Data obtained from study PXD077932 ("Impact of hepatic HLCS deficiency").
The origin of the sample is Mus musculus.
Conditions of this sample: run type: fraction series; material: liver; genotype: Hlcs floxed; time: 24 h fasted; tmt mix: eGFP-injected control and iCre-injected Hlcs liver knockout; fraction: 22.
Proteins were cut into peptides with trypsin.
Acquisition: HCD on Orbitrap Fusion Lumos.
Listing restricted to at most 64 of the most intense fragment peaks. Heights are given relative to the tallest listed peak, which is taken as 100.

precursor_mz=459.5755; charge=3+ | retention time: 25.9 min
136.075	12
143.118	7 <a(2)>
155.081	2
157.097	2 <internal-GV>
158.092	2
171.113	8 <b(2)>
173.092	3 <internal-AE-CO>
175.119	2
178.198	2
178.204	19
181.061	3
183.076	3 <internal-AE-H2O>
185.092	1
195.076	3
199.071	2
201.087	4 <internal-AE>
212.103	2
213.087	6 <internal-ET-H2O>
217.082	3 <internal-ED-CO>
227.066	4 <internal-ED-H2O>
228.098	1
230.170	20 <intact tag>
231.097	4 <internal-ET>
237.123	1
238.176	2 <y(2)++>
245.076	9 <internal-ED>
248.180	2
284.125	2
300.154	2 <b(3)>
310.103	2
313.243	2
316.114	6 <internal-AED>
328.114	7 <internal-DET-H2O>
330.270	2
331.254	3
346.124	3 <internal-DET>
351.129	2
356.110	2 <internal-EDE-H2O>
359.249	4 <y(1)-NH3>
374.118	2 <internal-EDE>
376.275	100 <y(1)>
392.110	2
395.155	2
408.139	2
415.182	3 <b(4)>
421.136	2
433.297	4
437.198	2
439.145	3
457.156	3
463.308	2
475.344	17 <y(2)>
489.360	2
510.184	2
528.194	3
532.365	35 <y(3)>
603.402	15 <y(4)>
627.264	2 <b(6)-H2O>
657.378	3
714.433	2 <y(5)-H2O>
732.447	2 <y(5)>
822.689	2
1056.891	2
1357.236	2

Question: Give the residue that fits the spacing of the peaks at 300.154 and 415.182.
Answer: It works out to 115.028, which fits aspartate (D) (residue mass 115.027).

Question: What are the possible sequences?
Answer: VAEDETEAGVK[+229.1629]
Certainty: 99%

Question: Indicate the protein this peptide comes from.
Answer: Amino acid transporter heavy chain SLC3A2 (Slc3a2, P10852), residues 43 to 53.